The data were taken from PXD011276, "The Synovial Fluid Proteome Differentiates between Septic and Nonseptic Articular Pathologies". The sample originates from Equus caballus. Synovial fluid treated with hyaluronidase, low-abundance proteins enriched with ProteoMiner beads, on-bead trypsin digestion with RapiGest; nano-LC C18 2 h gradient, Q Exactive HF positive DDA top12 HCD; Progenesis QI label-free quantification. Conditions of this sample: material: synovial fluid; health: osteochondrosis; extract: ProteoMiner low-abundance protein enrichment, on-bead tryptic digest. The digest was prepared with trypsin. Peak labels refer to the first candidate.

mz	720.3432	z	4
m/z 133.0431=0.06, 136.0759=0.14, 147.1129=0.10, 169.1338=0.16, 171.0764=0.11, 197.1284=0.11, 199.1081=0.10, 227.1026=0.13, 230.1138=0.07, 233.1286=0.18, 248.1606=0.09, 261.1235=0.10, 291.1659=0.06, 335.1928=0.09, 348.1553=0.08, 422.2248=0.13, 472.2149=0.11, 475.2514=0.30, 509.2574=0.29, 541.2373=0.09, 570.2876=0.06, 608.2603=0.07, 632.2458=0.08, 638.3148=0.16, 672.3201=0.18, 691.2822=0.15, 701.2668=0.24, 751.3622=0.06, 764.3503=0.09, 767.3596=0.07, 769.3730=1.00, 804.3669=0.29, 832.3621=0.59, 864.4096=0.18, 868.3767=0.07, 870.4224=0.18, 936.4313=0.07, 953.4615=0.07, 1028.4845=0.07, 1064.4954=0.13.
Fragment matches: imm C(cam) at 133.0431, imm Y at 136.0759, y1+ at 147.1129, internal PV-CO at 169.1338, internal PV at 197.1284, internal TP at 199.1081, internal PY-CO at 233.1286, y2+ at 248.1606, internal PY at 261.1235, y3+ at 335.1928, internal PYS at 348.1553, y4+ at 422.2248, b3+ at 472.2149, y5+ at 509.2574, internal PVC[Carbamidomethyl]GGH at 608.2603, b4+ at 632.2458, y6+ at 672.3201, b5-H2O+ at 701.2668, y7-H2O+ at 751.3622, y7+ at 769.3730, a6+ at 804.3669, b6+ at 832.3621, y8+ at 870.4224, b8+ at 1028.4845
Interpretation: [Carbamidomethyl]-REEC[Carbamidomethyl]SIPVC[Carbamidomethyl]GGHGVTAQLTPYSSSTK
Chance of being right: 40%
Alternatives: something unlisted 60%